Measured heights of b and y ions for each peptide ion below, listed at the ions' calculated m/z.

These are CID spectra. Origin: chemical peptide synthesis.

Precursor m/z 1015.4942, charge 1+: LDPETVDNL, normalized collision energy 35
326.171 1 b(3)
361.172 1 y(3)
455.214 1 b(4)
460.240 1 y(4)
556.261 6 b(5)
561.288 8 y(5)
655.330 50 b(6)
690.330 1 y(6)
770.357 27 b(7)
787.383 100 y(7)
884.400 31 b(8)
902.410 2 y(8)

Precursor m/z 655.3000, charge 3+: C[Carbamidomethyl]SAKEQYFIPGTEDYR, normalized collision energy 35
224.105 1 b(4)^2+
227.108 1 y(3)^2+
248.070 1 b(2)
291.630 1 y(4)^2+
319.107 1 b(3)
338.182 12 y(2)
342.153 1 y(5)^2+
419.190 69 y(7)^2+
434.187 2 b(7)^2+
447.202 2 b(4)
453.209 1 y(3)
475.733 4 y(8)^2+
507.721 27 b(8)^2+
549.267 3 y(9)^2+
564.263 100 b(9)^2+
576.245 1 b(5)
582.252 3 y(4)
612.790 4 b(10)^2+
630.798 2 y(10)^2+
641.300 3 b(11)^2+
683.299 3 y(5)
691.824 3 b(12)^2+
694.828 1 y(11)^2+
704.303 2 b(6)
740.321 5 y(6)
756.345 1 b(13)^2+
759.349 1 y(12)^2+
813.859 3 b(14)^2+
823.396 1 y(13)^2+
837.374 90 y(7)
858.915 3 y(14)^2+
867.367 3 b(7)
895.391 2 b(15)^2+
902.431 1 y(15)^2+
950.458 5 y(8)
1014.435 12 b(8)
1097.526 3 y(9)
1127.519 30 b(9)

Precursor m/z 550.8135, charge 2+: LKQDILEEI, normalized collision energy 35
242.186 16 b(2)
243.140 56 b(4)^2+
261.145 25 y(2)
356.224 1 b(6)^2+
370.245 6 b(3)
390.187 25 y(3)
485.266 87 b(8)^2+
485.272 87 b(4)
494.271 4 y(8)^2+
503.271 73 y(4)
598.356 100 b(5)
616.355 8 y(5)
711.440 89 b(6)
731.382 4 y(6)
840.483 87 b(7)
859.441 31 y(7)
969.525 53 b(8)
987.536 5 y(8)

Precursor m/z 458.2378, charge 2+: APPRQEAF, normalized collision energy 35
166.086 18 y(1)
169.097 19 b(2)
237.123 8 y(2)
266.150 1 b(3)
275.658 1 b(5)^2+
325.666 1 y(5)^2+
340.180 9 b(6)^2+
366.166 1 y(3)
374.193 13 y(6)^2+
375.698 81 b(7)^2+
422.719 74 y(7)^2+
494.225 1 y(4)
550.310 2 b(5)
650.326 2 y(5)
679.352 14 b(6)
747.378 100 y(6)
750.389 33 b(7)
844.431 1 y(7)

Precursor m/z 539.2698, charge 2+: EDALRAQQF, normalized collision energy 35
166.086 16 y(1)
245.077 5 b(2)
294.145 42 y(2)
316.114 7 b(3)
325.174 1 y(5)^2+
381.716 2 y(6)^2+
392.701 4 b(7)^2+
417.235 4 y(7)^2+
422.203 9 y(3)
429.198 5 b(4)
456.730 100 b(8)^2+
493.241 18 y(4)
585.299 19 b(5)
649.342 37 y(5)
656.336 13 b(6)
762.426 11 y(6)
784.395 47 b(7)
833.463 13 y(7)
912.453 15 b(8)
948.490 1 y(8)

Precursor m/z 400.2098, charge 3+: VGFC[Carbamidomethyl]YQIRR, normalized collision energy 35
157.097 3 b(2)
166.114 1 y(2)^2+
175.119 1 y(1)
222.656 1 y(3)^2+
286.685 1 y(4)^2+
304.166 1 b(3)
331.220 1 y(2)
368.217 4 y(5)^2+
444.304 1 y(3)
448.232 14 y(6)^2+
464.196 1 b(4)
512.755 1 b(8)^2+
521.766 26 y(7)^2+
550.277 100 y(8)^2+
572.363 4 y(4)
627.260 1 b(5)
755.318 1 b(6)
868.402 1 b(7)

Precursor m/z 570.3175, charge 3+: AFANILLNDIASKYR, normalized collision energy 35
175.119 1 y(1)
219.113 7 b(2)
277.158 1 y(4)^2+
290.150 2 b(3)
312.677 1 y(5)^2+
338.182 1 y(2)
369.219 1 y(6)^2+
404.193 2 b(4)
426.732 1 y(7)^2+
466.277 1 y(3)
483.754 7 y(8)^2+
517.277 7 b(5)
540.296 16 y(9)^2+
553.309 1 y(4)
596.838 49 y(10)^2+
624.346 1 y(5)
630.361 1 b(6)
653.380 12 y(11)^2+
710.401 24 y(12)^2+
737.430 4 y(6)
743.445 1 b(7)
745.920 100 y(13)^2+
819.454 3 y(14)^2+
852.457 1 y(7)
857.488 1 b(8)
966.500 1 y(8)
972.515 1 b(9)
1079.584 1 y(9)
1085.599 1 b(10)
1156.636 1 b(11)
1192.668 1 y(10)

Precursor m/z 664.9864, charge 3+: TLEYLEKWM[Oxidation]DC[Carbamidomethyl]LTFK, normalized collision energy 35
215.139 4 b(2)
294.181 1 y(2)
334.675 1 y(5)^2+
344.182 3 b(3)
392.189 1 y(6)^2+
395.229 1 y(3)
439.237 4 b(7)^2+
465.707 1 y(7)^2+
507.245 2 b(4)
508.313 2 y(4)
532.277 1 b(8)^2+
558.746 2 y(8)^2+
605.794 1 b(9)^2+
620.329 2 b(5)
622.794 3 y(9)^2+
668.344 1 y(5)
687.315 10 y(10)^2+
743.857 12 y(11)^2+
749.372 1 b(6)
783.371 1 y(6)
825.389 31 y(12)^2+
850.389 1 b(13)^2+
877.467 1 b(7)
889.910 100 y(13)^2+
923.923 1 b(14)^2+
930.406 1 y(7)
946.452 1 y(14)^2+
1116.485 1 y(8)
1210.581 1 b(9)
1244.580 1 y(9)
1325.608 1 b(10)
1485.639 1 b(11)
1598.723 1 b(12)